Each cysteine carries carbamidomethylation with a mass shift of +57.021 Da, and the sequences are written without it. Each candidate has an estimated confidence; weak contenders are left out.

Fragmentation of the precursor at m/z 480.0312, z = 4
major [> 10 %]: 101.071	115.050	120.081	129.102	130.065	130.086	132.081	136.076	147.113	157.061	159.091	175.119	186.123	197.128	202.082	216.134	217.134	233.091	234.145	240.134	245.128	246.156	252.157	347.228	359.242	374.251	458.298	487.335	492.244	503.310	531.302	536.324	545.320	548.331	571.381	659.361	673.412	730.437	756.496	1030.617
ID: SKEFLQIN(deam)SLGKLPTLK
Certainty: 85%
Modified residues: deamidation on N8
Error: -1.3 ppm
Matched intensity: 42%
Bonds covered: 7 of 16
Assigned peaks: 147.113 -> y1, 458.298 -> y4, 571.381 -> y5, 756.496 -> y7, 536.324 -> y10++, 216.134 -> b2, 492.244 -> b4, 129.102 -> y1-H2O, 130.086 -> y1-NH3, 101.071 -> imm(Q), 120.081 -> imm(F)

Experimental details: Taxon: Homo sapiens. Recorded for this sample: material: primary fibroblasts; treatment: untreated control; extract: cytoplasmic fraction; method: LC-MS/MS data-dependent, Q Exactive, label-free. Cleavage enzyme: trypsin. How were the ions fragmented? By HCD.